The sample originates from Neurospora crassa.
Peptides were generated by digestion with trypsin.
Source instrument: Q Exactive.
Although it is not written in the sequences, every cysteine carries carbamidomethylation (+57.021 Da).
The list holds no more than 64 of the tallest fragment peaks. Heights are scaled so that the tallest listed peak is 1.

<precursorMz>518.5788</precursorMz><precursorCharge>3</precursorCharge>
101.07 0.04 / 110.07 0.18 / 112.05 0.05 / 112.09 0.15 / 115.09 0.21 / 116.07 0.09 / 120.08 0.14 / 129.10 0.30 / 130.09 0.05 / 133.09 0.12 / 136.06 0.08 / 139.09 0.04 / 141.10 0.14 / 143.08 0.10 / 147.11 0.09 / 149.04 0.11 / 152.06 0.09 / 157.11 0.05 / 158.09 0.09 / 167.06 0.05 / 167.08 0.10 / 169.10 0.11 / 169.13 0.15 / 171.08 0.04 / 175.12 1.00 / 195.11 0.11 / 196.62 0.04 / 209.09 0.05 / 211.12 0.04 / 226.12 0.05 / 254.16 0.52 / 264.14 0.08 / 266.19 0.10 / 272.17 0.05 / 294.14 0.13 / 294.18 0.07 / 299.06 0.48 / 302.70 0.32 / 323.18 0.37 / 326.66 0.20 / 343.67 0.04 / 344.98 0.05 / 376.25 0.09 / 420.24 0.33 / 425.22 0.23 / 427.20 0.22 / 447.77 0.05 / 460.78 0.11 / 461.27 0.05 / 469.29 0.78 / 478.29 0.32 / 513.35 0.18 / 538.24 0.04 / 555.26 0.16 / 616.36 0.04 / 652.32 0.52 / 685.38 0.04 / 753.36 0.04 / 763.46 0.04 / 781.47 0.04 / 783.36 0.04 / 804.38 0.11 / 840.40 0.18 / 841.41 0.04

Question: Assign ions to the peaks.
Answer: {"immonium Q": 101.07, "immonium H": 110.07, "immonium R-NH3": 112.09, "y(1)-H2O": 157.11, "y(1)-NH3": 158.09, "y(1)": 175.12, "b(2)": 254.16, "b(3)-H3PO4": 323.18, "y(5)(2+)": 326.66, "b(4)-H3PO4": 420.24, "y(3)": 427.20, "y(4)-NH3": 538.24, "y(4)": 555.26, "b(6)-H3PO4": 616.36, "y(5)": 652.32, "y(6)": 753.36, "b(7)-H2O": 783.36, "y(7)": 840.40}

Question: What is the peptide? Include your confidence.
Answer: {"RPS(+79.97)PPVSTPQHDR": 0.99}

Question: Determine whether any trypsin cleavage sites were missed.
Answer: The peptide contains none.

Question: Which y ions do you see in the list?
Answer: y1, y3, y4, y5, y6 and y7.

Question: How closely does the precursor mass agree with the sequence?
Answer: Calculated m/z 518.5789 implies an error of -0.1 ppm.

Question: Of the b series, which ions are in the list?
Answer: b2.